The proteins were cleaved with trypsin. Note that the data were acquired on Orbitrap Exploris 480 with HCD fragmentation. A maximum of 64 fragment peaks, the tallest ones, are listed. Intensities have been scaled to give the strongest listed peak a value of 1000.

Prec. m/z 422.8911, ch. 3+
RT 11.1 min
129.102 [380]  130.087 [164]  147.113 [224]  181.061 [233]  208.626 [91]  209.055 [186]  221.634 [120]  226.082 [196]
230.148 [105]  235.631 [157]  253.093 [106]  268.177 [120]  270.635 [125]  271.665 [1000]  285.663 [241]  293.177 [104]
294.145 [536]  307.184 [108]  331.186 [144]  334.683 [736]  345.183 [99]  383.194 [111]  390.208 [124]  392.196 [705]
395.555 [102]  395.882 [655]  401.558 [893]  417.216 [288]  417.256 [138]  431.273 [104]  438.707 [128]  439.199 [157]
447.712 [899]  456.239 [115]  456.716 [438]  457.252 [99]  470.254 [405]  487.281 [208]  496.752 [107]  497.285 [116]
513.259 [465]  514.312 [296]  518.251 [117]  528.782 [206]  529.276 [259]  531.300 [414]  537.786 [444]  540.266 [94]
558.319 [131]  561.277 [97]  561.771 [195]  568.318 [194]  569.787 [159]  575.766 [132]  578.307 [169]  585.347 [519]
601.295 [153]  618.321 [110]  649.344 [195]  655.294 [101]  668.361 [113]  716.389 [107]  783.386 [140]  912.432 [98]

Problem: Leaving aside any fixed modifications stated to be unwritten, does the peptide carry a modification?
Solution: Yep: oxidation on M7.

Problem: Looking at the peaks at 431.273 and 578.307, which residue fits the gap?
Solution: A gap of 147.034 fits methionine (M) with oxidation, residue mass 147.035.

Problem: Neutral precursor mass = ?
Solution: 1265.651 Da, i.e. (m/z − 1.00728) × 3.

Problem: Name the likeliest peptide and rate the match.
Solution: KRMAMAM(ox)RQK (99%)

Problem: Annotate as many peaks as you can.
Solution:
precursor-CH4SO(3+)	401.558
y5-CH4SO	585.347
y9-CH4SO(2+)	537.786
b4-NH3	470.254
y1-H2O	129.102
y4-CH4SO	514.312
precursor-NH3(3+)	417.216
y1	147.113
b4	487.281
y5	649.344
y4	578.307
y1-NH3	130.087
y9(2+)	569.787
b4-NH3(2+)	235.631
b5-NH3	601.295
b2-NH3	268.177
b5	618.321
b8(2+)	496.752
y6-CH4SO	716.389
y3	431.273
b6(2+)	345.183
y4-NH3	561.277
b3(2+)	208.626